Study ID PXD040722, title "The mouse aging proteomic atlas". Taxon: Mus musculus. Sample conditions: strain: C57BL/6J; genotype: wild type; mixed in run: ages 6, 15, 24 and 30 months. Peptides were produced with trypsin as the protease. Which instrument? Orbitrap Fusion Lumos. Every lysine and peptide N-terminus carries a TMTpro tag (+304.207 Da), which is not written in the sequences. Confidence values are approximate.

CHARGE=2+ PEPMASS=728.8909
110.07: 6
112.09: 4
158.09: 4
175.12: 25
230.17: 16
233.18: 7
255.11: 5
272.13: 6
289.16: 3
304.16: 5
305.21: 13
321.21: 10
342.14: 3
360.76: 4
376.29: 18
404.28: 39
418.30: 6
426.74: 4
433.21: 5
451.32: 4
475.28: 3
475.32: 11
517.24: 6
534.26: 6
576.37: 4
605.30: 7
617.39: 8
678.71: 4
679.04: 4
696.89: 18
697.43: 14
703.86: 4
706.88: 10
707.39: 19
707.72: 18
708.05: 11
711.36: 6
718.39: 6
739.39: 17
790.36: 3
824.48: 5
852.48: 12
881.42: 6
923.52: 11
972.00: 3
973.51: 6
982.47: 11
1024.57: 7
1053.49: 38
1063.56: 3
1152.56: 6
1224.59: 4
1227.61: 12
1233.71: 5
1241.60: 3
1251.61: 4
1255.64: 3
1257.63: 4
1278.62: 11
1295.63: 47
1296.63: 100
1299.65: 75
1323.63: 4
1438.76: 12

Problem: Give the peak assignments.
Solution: 175.12 (y(1) +R), 289.16 (y(2) +N), 433.21 (y(4) +GS), 534.26 (y(5) +T), 605.30 (y(6) +A), 718.39 (y(7) +L), 881.42 (y(8) +M[Dioxidation]), 982.47 (y(9) +T), 1053.49 (y(10) +A), 404.28 (b(1) +V), 475.32 (b(2) +A), 576.37 (b(3) +T), 739.39 (b(4) +M[Dioxidation]), 852.48 (b(5) +L), 923.52 (b(6) +A), 1024.57 (b(7) +T), 158.09 (y(1)-NH3), 272.13 (y(2)-NH3), 517.24 (y(5)-NH3), 376.29 (a(1)), 112.09 (imm(R-NH3)), 305.21 (tag ion)

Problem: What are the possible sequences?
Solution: VATM[Dioxidation]LATGSNR (prob. 0.90)

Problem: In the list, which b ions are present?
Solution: b1, b2, b3, b4, b5, b6 and b7.

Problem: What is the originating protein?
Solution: Growth hormone-inducible transmembrane protein (Ghitm, Q91VC9), residues 334 to 344.

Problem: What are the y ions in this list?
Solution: y1, y2, y4, y5, y6, y7, y8, y9 and y10.

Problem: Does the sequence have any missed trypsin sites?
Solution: Zero missed sites.